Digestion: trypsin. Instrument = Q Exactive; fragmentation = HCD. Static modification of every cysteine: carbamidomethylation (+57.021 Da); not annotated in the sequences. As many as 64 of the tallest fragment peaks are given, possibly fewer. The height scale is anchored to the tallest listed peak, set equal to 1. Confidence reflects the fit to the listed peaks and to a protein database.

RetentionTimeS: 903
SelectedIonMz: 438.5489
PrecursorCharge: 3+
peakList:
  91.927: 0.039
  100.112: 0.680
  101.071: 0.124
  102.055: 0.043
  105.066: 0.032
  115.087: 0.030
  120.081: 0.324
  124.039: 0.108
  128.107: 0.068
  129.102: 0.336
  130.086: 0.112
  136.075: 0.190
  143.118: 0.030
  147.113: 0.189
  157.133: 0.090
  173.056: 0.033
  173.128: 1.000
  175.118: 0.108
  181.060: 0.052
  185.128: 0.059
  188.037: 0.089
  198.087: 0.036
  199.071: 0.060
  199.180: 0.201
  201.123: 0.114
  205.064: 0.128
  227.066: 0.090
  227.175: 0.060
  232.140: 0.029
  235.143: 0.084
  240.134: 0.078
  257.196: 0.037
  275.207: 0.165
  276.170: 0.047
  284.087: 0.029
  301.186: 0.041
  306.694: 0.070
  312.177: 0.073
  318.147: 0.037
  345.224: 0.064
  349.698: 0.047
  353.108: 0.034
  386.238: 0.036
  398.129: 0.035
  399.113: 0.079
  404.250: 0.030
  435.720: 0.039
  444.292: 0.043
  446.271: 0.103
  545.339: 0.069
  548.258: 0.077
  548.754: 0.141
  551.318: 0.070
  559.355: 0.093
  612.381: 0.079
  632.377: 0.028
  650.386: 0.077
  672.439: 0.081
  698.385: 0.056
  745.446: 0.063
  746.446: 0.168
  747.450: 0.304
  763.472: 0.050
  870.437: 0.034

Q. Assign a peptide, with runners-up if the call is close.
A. SIQDGDFFEKK
Posterior probability: 0.99

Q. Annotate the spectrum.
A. immonium Q 101.071, immonium E 102.055, immonium F 120.081, y1-H2O 129.102, y1-NH3 130.086, y1 147.113, a2 173.128, b2 201.123, y2-H2O 257.196, y2 275.207, a3 301.186, y5++ 349.698, y3-H2O 386.238, y3 404.250, y7++ 435.720, y9-H2O++ 548.258, y9-NH3++ 548.754, y4 551.318, y5 698.385, y7 870.437

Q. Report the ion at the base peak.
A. The signal at m/z 173.128 is annotated a2: the first 2 residues (SI), charge 1+, minus CO.

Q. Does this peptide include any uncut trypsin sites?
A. 1 missed, following K10.

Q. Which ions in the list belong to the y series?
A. y1, y2, y3, y4, y5 and y7.

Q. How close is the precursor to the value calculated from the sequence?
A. The error is -3.8 ppm, given a calculated m/z of 438.5506.